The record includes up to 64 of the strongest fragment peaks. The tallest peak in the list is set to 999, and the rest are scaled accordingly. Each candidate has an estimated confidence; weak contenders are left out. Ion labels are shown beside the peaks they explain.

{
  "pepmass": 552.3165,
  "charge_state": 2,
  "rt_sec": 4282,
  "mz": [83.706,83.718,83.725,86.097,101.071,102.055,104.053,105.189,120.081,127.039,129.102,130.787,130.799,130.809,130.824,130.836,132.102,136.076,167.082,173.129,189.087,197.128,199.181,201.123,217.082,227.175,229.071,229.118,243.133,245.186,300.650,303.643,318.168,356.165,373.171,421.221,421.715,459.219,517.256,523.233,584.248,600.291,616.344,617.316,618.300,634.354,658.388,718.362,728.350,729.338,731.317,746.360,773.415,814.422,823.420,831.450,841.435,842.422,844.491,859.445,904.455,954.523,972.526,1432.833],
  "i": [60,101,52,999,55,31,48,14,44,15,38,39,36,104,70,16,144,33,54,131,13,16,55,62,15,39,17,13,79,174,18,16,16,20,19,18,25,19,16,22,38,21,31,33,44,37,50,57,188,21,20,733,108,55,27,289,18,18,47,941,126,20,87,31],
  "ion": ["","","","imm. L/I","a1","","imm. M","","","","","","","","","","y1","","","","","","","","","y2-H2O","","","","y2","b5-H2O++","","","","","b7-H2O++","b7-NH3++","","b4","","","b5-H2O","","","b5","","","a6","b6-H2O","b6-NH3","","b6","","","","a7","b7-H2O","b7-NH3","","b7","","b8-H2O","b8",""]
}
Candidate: QRMTTQLLL [secure, 99%]
Formula: C47H86N14O14S
Calculated mass: 1102.6169 Da
Mass error: +1.4 ppm
Share of listed intensity explained: 69%
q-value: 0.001
Protein: Folate receptor alpha (FOLR1, P15328)
Residues the ladder does not order: Q1-T4

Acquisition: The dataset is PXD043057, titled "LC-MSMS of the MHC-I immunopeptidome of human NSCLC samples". Organism(s): Homo sapiens. Conditions of this sample: material: lung tumor tissue; clinical group: non-small cell lung carcinoma; extract: MHC class I immunoprecipitation (W6/32), eluted peptides. The peptides were not produced by a protease digestion step. What were the spectra measured on? orbitrap.